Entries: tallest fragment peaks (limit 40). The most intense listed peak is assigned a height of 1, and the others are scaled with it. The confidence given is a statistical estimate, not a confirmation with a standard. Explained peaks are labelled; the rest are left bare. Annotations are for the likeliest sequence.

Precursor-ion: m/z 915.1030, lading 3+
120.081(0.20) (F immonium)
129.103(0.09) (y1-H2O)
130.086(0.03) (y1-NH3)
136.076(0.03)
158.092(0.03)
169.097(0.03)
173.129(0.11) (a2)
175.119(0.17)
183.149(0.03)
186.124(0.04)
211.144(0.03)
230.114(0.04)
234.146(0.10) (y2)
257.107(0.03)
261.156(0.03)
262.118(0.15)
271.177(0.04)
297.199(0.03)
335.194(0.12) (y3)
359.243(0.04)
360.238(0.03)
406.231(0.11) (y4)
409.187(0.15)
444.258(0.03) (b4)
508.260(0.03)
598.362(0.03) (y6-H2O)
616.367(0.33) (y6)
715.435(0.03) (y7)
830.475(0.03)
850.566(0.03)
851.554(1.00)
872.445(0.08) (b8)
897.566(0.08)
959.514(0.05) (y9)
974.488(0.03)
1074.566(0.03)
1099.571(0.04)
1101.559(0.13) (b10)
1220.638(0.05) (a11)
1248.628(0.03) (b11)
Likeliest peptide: SLSRPTTETQFSNM(ox)GMEDVPLATSK (55%) / SLSRPTTETQFSNMGM(ox)EDVPLATSK (35%)
These differ only in where the modification sits.
Source protein: Spermatogenesis-associated serine-rich protein 2 (SPATS2, Q86XZ4)
Organism: Homo sapiens
Measured neutral mass: 2742.287 Da

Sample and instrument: Taxon: Homo sapiens. The peptides come from proteins digested with trypsin. The data were collected using HCD fragmentation.